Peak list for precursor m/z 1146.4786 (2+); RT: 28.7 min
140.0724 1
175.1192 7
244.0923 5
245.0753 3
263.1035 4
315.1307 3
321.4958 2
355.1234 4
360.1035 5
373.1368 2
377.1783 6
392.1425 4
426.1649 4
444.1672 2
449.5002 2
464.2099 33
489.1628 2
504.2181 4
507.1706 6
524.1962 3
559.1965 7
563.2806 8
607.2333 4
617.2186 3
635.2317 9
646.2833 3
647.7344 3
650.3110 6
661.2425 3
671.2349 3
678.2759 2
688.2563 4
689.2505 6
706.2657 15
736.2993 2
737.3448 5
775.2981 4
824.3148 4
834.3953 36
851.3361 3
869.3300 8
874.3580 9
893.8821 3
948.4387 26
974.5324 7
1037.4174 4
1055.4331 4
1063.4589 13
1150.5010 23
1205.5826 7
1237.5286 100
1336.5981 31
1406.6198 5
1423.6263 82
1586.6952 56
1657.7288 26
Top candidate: FDEDQAYSVSSDNPSSVSSDR
Estimated probability: 0.99
Also possible: nothing close
Molecular formula: C93H138N26O42; Theoretical neutral mass: 2290.9462 Da; Share of listed intensity explained: 86%; Protein match: Probable alpha,alpha-trehalose-phosphate synthase [UDP-forming] 7 (TPS7, Q9LMI0); Location: 40-60; Protein's organism: Arabidopsis thaliana; Neutral mass: 2290.943 Da; Specificity: one end was not made by the enzyme; Order taken from the database: F1-D2, S19-D20
Annotated peaks: {"175.1192": "y1", "244.0923": "internal-DQ", "245.0753": "internal-DE", "263.1035": "b2", "315.1307": "internal-DQA", "355.1234": "internal-EDQ-H2O", "360.1035": "internal-DED", "373.1368": "internal-EDQ", "377.1783": "y3", "392.1425": "b3", "464.2099": "y4", "489.1628": "b4-H2O", "507.1706": "b4", "563.2806": "y5", "607.2333": "a5", "617.2186": "b5-H2O", "635.2317": "b5", "650.3110": "y6", "678.2759": "a6", "688.2563": "b6-H2O", "706.2657": "b6", "737.3448": "y7", "834.3953": "y8", "869.3300": "b7", "948.4387": "y9", "1037.4174": "b9-H2O", "1055.4331": "b9", "1063.4589": "y10", "1150.5010": "y11", "1237.5286": "y12", "1336.5981": "y13", "1423.6263": "y14", "1586.6952": "y15", "1657.7288": "y16"}

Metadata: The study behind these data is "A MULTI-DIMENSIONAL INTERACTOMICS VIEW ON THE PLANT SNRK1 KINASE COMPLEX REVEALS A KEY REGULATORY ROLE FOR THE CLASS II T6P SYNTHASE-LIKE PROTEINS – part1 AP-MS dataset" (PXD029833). Origin (species): Arabidopsis thaliana. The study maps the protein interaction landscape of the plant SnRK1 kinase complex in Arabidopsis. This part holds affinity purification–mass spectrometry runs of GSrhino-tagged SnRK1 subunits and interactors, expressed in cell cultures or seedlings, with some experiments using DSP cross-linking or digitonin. enzyme=trypsin.